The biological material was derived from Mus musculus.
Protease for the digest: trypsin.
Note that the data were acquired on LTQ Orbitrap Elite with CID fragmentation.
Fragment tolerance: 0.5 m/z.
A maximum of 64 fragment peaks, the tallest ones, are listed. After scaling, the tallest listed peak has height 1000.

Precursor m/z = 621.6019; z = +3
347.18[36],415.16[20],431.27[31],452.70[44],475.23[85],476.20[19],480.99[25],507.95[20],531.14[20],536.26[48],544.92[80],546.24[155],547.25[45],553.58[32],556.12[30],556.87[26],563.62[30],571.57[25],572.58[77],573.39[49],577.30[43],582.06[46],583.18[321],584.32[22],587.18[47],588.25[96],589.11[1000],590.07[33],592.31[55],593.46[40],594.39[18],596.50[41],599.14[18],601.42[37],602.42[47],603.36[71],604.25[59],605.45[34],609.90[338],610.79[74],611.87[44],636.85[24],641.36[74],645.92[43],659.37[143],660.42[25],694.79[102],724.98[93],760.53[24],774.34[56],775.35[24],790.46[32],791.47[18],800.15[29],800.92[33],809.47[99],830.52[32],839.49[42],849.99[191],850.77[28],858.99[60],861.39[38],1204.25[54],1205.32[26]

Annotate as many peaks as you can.
ion	m/z
y3 +TVK	347.18
y4 +Q	475.23
y5 +A	546.24
y6 +L	659.37
y7 +D	774.34
y8 +S	861.39
y13 2+	724.98
y16 2+ +GTA	839.49
b5	415.16
b6 +S(ph)	582.06
b12	1204.25
b14 2+ +LA	694.79
b16 2+ +QT	809.47
y12-H3PO4 2+	592.31
y16-H3PO4 2+	790.46
b13-H3PO4 2+	609.90
b17-H2O 2+	849.99
prec-H3PO4 3+	589.11
y4 iso1	476.20
y5 iso1	547.25
y6 iso1	660.42
y7 iso1	775.35
b12 iso1	1205.32

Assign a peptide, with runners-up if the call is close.
GQGTAS(ph)PGS(ph)VSDLAQTVK
Confidence: very likely